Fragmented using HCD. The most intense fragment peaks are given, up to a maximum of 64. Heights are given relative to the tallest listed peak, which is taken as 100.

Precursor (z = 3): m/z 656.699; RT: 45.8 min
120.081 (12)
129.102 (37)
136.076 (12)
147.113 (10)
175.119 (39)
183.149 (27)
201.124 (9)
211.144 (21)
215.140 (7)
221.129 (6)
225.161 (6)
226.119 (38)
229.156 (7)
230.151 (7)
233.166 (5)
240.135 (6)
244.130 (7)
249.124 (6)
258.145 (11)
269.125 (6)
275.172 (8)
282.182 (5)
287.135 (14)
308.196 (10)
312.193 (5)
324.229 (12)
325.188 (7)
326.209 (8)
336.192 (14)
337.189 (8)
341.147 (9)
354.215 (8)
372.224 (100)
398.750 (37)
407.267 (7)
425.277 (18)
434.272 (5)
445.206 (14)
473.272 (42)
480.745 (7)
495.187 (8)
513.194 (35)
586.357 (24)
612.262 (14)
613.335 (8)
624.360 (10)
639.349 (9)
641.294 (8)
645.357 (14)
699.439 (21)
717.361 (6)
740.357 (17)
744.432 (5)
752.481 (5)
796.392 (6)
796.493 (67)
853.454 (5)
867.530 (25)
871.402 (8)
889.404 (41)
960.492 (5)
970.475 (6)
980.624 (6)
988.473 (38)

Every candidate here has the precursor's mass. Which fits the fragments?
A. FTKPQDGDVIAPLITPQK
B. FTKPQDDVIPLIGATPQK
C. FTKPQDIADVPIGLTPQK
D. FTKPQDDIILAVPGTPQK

The answer is FTKPQDGDVIAPLITPQK, option A. For the b and y ions, the match counts are 15 for A, 6 for B, 7 for C and 6 for D.

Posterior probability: 99%
Marked peaks: 120.081 imm(F), 129.102 y1-H2O, 147.113 y1, 183.149 int PL-CO, 211.144 int PL, 215.140 int IT, 221.129 a2, 226.119 int PQ, 230.151 int TK, 249.124 b2, 258.145 y2-NH3, 275.172 y2, 282.182 int IAP, 312.193 int ITP, 324.229 int PLI, 341.147 int PQD, 354.215 y3-H2O, 372.224 y3, 398.750 y7 2+, 425.277 int PLIT, 434.272 y8 2+, 445.206 b8 2+, 473.272 y4, 513.194 int PQDGD, 586.357 y5, 612.262 int PQDGDV, 699.439 y6, 717.361 b6, 796.493 y7, 867.530 y8, 871.402 b8-H2O, 889.404 b8, 988.473 b9